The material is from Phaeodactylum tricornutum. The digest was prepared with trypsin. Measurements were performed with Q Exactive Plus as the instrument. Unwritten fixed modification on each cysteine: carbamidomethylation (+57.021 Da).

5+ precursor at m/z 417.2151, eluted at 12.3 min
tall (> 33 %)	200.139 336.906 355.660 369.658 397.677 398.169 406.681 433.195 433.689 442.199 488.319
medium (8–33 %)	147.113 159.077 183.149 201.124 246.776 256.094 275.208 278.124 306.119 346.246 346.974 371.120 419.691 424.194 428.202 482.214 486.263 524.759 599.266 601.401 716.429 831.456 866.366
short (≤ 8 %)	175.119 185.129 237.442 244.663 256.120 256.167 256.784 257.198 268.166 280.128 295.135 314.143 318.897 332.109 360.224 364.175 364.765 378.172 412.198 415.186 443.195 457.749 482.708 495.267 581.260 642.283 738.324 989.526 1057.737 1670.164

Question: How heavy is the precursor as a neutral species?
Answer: 2081.039 Da, where the mass equals 5 times (m/z − 1.00728).

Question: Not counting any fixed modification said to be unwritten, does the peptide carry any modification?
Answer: Nope.

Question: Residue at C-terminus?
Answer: K, lysine.

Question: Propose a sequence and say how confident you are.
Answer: QGHHSAHGAPLGTDDLAAAKK
Certainty: 99%

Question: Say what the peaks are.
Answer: 147.113 -> y1, 159.077 -> int. SA, 185.129 -> int. LA, 200.139 -> int. AK, 244.663 -> y5²⁺, 256.167 -> int. LAA, 257.198 -> y2-H2O, 268.166 -> int. PLG, 275.208 -> y2, 295.135 -> b9³⁺, 306.119 -> b3-NH3, 332.109 -> int. TDD, 346.246 -> y3, 369.658 -> b7-NH3²⁺, 378.172 -> b7²⁺, 397.677 -> b8-H2O²⁺, 398.169 -> b8-NH3²⁺, 406.681 -> b8²⁺, 433.195 -> b9-H2O²⁺, 433.689 -> b9-NH3²⁺, 442.199 -> b9²⁺, 457.749 -> y9-H2O²⁺, 482.214 -> b10-NH3²⁺, 486.263 -> y10-H2O²⁺, 488.319 -> y5, 495.267 -> y10²⁺, 599.266 -> int. PLGTDD, 601.401 -> y6, 716.429 -> y7, 831.456 -> y8, 866.366 -> b9-NH3, 989.526 -> y10

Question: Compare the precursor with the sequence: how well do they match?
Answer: From the calculated m/z, 417.2153, an error of -0.5 ppm follows.

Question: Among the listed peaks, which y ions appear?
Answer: y1, y2, y3, y5, y6, y7, y8 and y10.

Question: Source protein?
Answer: transketolase (PHATRDRAFT_29260, B7G5R3), residues 257 to 277.

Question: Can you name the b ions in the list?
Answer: b7, b8 and b9.